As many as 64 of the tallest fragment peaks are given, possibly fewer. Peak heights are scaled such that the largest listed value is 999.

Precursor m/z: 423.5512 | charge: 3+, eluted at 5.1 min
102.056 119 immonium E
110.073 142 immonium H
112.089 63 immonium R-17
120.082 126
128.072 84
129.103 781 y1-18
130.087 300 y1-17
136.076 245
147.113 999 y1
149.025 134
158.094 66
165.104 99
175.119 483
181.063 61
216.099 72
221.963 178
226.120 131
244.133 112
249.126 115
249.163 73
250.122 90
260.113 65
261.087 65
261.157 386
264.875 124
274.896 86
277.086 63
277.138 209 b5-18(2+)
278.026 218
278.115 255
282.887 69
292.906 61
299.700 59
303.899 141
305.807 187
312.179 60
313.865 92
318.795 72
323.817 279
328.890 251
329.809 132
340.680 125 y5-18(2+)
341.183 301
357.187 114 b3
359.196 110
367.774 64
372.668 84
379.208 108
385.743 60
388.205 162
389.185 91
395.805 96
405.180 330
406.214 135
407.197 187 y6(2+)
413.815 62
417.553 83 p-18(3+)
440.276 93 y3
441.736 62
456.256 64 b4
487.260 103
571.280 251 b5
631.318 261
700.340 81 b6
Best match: RAEVDEEHRK
Probability: 95%
Next best: nothing close
Elemental formula: C51H85N19O19
Calculated mass: 1267.6269 Da
Mass error: +3.8 ppm
Share of listed intensity explained: 35%
Cleavages seen: 6 of 9
Protein: Biogenesis of lysosome-related organelles complex 1 subunit 5 (BLOC1S5, Q8TDH9)
Order taken from the database: R1-E3, H8-R9

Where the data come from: The biological source of the sample is Homo sapiens. Conditions of this sample: strain: U-2 OS; material: cells. Proteins were cut into peptides with trypsin. Mass spectrometer Q Exactive HF, fragmentation HCD.